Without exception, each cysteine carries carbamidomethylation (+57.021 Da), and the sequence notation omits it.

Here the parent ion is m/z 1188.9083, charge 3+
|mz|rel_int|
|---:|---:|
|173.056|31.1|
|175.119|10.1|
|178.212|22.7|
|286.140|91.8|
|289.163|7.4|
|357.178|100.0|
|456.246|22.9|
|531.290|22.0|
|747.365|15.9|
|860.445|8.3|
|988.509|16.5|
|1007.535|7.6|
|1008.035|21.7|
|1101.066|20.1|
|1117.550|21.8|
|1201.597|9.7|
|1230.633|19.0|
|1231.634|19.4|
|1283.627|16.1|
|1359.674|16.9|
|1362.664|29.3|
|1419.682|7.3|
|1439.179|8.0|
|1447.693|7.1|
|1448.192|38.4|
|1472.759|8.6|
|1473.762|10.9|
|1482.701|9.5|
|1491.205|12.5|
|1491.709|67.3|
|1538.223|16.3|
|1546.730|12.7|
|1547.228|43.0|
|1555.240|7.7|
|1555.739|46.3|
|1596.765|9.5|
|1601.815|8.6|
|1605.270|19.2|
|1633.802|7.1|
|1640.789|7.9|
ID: none found
Observed mass: 3563.703 Da

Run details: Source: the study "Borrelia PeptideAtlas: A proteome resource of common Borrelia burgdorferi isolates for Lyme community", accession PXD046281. In terms of species, the sample is from Borreliella burgdorferi. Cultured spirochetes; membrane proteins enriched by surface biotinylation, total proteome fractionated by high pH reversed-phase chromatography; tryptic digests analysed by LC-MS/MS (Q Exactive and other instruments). Sample details: run type: fraction series; strain: B31-5A4; extract: total proteome, high pH reversed-phase fractionation; fraction: fraction 12.